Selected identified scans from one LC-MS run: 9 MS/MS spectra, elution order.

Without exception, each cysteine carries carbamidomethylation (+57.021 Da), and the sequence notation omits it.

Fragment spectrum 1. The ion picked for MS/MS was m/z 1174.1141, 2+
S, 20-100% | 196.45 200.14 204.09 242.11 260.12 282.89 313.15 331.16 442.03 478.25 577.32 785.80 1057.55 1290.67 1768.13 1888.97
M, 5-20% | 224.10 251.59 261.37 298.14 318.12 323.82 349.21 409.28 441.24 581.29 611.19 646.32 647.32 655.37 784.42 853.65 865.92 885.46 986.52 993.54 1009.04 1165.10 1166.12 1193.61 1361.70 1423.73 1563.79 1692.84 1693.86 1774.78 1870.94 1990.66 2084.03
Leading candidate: GTTAKPVETTAPEATTLTVETTK (confident, 99%)
Formula: C100H171N25O39 | Calculated mass: 2346.2166 Da
Annotated peaks: 200.14: internal-AK, 242.11: b3-H2O, 260.12: b3, 298.14: internal-APE, 313.15: b4-H2O, 331.16: b4, 349.21: y3, 441.24: b5-H2O, 478.25: y4, 577.32: y5, 655.37: b7, 784.42: b8, 885.46: b9, 986.52: b10, 993.54: y9, 1009.04: y19++, 1057.55: b11, 1165.10: prec-H2O++, 1193.61: y11, 1290.67: y12, 1361.70: y13, 1563.79: y15, 1692.84: y16, 1693.86: y16 iso1, 1870.94: y18-H2O, 1888.97: y18

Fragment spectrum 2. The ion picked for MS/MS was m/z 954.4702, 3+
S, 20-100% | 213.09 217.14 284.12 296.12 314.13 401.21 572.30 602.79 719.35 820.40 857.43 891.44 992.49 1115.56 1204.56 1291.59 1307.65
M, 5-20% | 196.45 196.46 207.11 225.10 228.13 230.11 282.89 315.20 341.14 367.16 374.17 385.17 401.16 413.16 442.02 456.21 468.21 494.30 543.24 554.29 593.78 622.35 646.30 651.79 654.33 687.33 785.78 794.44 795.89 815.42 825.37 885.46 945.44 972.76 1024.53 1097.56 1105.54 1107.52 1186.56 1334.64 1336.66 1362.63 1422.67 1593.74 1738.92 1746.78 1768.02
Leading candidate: AYSPPSLVQTAPDTAASPDTATPTSDATK (fairly confident, 90%)
Formula: C122H193N31O48 | Calculated mass: 2860.3614 Da
Annotated peaks: 207.11: a2, 213.09: internal-PD, 228.13: internal-VQ, 230.11: internal-QT, 284.12: internal-APD, 296.12: internal-PDT-H2O, 314.13: internal-PDT, 385.17: internal-TAPD, 401.16: internal-SPDT, 456.21: internal-PDTAA, 494.30: internal-PPSLV, 543.24: internal-PDTAAS, 593.78: y12-H2O++, 602.79: y12++, 622.35: internal-PPSLVQ, 646.30: y13++, 719.35: y7, 815.42: b8, 820.40: y8, 825.37: y17++, 891.44: y9, 992.49: y10, 1097.56: b11-H2O, 1107.52: y11, 1115.56: b11, 1186.56: y12-H2O, 1204.56: y12, 1291.59: y13, 1362.63: y14, 1746.78: y18

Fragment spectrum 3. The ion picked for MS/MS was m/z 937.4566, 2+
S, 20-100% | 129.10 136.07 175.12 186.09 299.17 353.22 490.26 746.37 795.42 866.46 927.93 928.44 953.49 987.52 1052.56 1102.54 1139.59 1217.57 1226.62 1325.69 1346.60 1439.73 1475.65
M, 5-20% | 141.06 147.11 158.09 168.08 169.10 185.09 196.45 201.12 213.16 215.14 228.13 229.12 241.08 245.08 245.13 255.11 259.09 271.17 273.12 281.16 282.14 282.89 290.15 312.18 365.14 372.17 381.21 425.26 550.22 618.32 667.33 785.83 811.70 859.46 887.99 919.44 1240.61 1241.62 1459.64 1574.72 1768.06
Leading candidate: QGLVEEDDQLQQSLDR with an M+1 precursor (confident, 99%)
Formula: C76H125N23O32 | Calculated mass: 1871.8861 Da
Annotated peaks: 158.09: a2, 168.08: b2-H2O, 175.12: y1, 186.09: b2, 201.12: internal-SL, 213.16: internal-LV, 229.12: internal-VE, 241.08: internal-EE-H2O, 245.08: internal-ED, 259.09: internal-EE, 271.17: a3, 273.12: y2-NH3, 281.16: b3-H2O, 282.14: b3-NH3, 290.15: y2, 299.17: b3, 381.21: b4-NH3, 490.26: y4, 618.32: y5, 746.37: y6, 859.46: y7, 927.93: prec-H2O++, 928.44: prec-H2O++ iso1, 987.52: y8, 1102.54: y9, 1217.57: y10, 1346.60: y11, 1475.65: y12, 1574.72: y13

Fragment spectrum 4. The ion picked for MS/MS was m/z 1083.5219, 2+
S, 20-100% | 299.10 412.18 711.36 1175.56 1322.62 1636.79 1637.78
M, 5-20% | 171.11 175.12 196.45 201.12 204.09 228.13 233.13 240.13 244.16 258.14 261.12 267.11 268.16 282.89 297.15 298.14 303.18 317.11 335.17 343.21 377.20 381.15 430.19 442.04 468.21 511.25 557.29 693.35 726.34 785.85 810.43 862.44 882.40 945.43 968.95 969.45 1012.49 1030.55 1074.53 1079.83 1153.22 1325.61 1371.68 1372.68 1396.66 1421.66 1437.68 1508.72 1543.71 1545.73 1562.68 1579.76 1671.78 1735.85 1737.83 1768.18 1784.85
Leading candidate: DGGSIVGASVFYSDVPGPESPK with an M+1 precursor (confident, 99%)
Formula: C96H145N23O34 | Calculated mass: 2164.0324 Da
Annotated peaks: 201.12: internal-SI, 228.13: internal-VGA, 240.13: internal-GSI-H2O, 244.16: y2, 258.14: internal-GSI, 299.10: b4-H2O, 317.11: b4, 412.18: b5-H2O, 430.19: b5, 468.21: internal-PGPES, 511.25: b6-H2O, 557.29: y5, 693.35: y7-H2O, 711.36: y7, 726.34: b9-H2O, 810.43: y8, 1012.49: y10, 1175.56: y11, 1322.62: y12, 1508.72: y14, 1579.76: y15, 1636.79: y16, 1637.78: y16 iso1, 1735.85: y17

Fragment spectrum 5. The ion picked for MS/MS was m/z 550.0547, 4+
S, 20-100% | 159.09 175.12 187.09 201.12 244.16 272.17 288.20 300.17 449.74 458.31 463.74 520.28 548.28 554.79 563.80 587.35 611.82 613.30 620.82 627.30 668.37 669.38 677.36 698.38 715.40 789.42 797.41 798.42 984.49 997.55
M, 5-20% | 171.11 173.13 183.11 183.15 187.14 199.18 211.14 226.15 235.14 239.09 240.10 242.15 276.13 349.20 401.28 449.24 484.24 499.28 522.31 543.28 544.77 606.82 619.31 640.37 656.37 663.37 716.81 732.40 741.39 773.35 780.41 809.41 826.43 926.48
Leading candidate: RYLDALGHLSNLQQEGLIR with an M+1 precursor (confident, 99%)
Formula: C96H158N30O29 | Calculated mass: 2195.1811 Da
Annotated peaks: 171.11: internal-LG, 173.13: internal-LS-CO, 175.12: y1, 183.11: internal-LS-H2O, 201.12: internal-LS, 242.15: internal-LQ, 288.20: y2, 349.20: y6-H2O++, 401.28: y3, 458.31: y4, 463.74: b8++, 520.28: b9++, 548.28: b4, 554.79: b10-H2O++, 563.80: b10++, 587.35: y5, 611.82: b11-H2O++, 619.31: b5, 620.82: b11++, 677.36: b12++, 698.38: y6-NH3, 715.40: y6, 732.40: b6, 741.39: b13++, 789.42: b7, 826.43: y7-NH3, 926.48: b8

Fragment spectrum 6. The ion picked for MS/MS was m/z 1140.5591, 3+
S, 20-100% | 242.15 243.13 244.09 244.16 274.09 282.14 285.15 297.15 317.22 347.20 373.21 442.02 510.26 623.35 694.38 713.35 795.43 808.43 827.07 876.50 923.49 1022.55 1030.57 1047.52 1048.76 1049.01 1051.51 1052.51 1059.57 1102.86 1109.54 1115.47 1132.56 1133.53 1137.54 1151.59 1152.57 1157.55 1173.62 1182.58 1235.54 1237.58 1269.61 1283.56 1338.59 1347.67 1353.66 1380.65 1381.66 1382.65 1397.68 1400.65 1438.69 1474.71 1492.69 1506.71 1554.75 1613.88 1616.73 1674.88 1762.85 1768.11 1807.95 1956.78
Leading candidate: SVEDLLGAQPHITIECTGVESCVQTAIYATR with an M+1 precursor (fairly confident, 85%)
Formula: C145H236N40O51S2 | Calculated mass: 3417.6545 Da
Annotated peaks: 242.15: internal-LGA, 297.15: internal-AQP, 347.20: y3, 510.26: y4, 623.35: y5, 694.38: y6, 795.43: y7, 923.49: y8, 1022.55: y9, 1182.58: y10, 1269.61: y11, 1380.65: y12-H2O, 1381.66: y25++, 1554.75: y14

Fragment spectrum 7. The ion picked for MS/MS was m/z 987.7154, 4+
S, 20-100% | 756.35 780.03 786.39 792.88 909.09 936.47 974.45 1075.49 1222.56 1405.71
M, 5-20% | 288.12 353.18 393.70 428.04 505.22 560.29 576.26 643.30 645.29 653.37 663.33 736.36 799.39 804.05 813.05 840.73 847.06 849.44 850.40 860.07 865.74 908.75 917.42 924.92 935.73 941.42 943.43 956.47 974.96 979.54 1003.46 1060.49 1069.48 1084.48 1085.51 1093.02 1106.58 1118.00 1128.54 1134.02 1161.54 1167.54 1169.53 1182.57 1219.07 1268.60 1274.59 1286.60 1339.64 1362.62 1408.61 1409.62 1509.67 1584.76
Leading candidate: DRPEISSPSDFEHTIHVGFDAVTGEFTGMPEQWAR with an M+2 precursor (fairly confident, 90%)
Formula: C174H253N47O57S | Calculated mass: 3944.8064 Da
Annotated peaks: 288.12: internal-TGE, 393.70: y6++, 560.29: y4, 756.35: b20+++, 780.03: b21+++, 786.39: y6, 813.05: b22+++, 865.74: b24+++, 908.75: b25+++, 909.09: b25+++ iso1, 917.42: y7, 924.92: b16++, 974.45: y8, 1075.49: y9, 1084.48: b10, 1134.02: b20++, 1169.53: b21++, 1219.07: b22++, 1222.56: y10, 1362.62: b25++, 1408.61: y12, 1409.62: y12 iso1, 1509.67: y13

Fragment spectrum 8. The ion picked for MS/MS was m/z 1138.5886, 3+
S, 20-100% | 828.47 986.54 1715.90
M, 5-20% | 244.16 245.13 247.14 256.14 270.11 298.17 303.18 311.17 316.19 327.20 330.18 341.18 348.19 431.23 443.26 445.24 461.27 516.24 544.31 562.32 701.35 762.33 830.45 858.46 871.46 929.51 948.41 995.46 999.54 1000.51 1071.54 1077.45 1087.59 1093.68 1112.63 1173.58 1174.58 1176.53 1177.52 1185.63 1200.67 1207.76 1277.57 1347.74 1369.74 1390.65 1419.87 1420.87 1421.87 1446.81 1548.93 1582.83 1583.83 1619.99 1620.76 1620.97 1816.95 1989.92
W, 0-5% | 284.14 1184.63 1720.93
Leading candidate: IASSIVAQTAGIPTLPWSGTALTVEWTENDQR with an M+1 precursor (fairly confident, 90%)
Formula: C151H238N40O50 | Calculated mass: 3411.7310 Da
Annotated peaks: 244.16: a3, 303.18: y2, 341.18: b4-H2O, 762.33: y6, 948.41: y7, 995.46: y17++, 999.54: b11, 1077.45: y8, 1112.63: b12, 1176.53: y9, 1177.52: y9 iso1, 1277.57: y10, 1390.65: y11, 1989.92: y17

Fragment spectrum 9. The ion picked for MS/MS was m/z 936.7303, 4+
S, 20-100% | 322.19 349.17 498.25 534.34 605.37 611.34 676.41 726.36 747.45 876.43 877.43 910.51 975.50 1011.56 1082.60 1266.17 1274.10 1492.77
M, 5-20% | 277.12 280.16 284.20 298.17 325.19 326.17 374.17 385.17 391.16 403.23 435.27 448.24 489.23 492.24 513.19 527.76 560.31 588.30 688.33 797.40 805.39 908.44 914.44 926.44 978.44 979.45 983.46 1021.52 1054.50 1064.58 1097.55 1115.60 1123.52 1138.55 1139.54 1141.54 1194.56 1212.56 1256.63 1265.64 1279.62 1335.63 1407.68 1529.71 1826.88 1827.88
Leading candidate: PSAELIDAEGASAPLMELLHSNNEGIATYAAAVLFR with an M+2 precursor (fairly confident, 90%)
Formula: C165H261N43O54S | Calculated mass: 3740.8720 Da
Annotated peaks: 284.20: internal-AVL, 322.19: y2, 374.17: internal-LME, 385.17: b4, 435.27: y3, 498.25: b5, 534.34: y4, 605.37: y5, 611.34: b6, 676.41: y6, 726.36: b7, 747.45: y7, 797.40: b8, 910.51: y8, 926.44: b9, 983.46: b10, 1011.56: y9, 1054.50: b11, 1064.58: y10-H2O, 1082.60: y10, 1123.52: b12-H2O, 1141.54: b12, 1194.56: b13-H2O, 1212.56: b13, 1274.10: b25++, 1407.68: b28-H2O++

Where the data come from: The sample is from Sparus aurata. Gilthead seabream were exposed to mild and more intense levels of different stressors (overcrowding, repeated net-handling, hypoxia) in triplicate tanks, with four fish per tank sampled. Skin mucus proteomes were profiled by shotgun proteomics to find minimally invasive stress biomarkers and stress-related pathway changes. Sample details: material: skin mucus; treatment: hypoxia. Enzymatic digestion was performed using trypsin. Data acquired on Q Exactive.